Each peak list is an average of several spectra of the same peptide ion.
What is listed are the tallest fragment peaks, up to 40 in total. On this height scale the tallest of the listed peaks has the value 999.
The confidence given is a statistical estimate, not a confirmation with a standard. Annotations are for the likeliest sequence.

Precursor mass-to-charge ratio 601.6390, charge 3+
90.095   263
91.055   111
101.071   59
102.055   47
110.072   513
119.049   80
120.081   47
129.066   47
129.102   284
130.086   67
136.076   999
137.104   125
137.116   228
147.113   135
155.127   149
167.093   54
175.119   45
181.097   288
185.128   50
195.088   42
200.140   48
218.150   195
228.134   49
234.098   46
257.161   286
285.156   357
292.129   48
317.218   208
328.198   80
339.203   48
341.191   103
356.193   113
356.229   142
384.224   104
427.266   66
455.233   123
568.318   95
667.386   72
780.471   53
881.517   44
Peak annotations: {"y1": 155.127, "y3": 341.191, "y4": 455.233, "y5": 568.318, "y6": 667.386, "y7": 780.471, "y8": 881.517, "b2": 292.129, "y1-H2O": 137.116, "int ING": 285.156, "int VING": 384.224, "immonium Q": 101.071, "immonium E": 102.055, "immonium H": 110.072, "immonium Y": 136.076}
Best candidate: YQGGHNAGHTLVINGEK(+8.01)
Match probability: 0.99
Mods: a heavy SILAC label on K17
Calculated mass: 1801.8951 Da
Intensity explained: 51%
Cleavages seen: 8 of 16
Source protein: Adenylosuccinate synthetase (purA, P0A7D4)
Location: 34-50
Organism: Escherichia coli
Stretches of unproven order: Y1-Q2, G3-H9, G15-E16

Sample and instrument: Derived from Escherichia coli. Ions fragmented via HCD.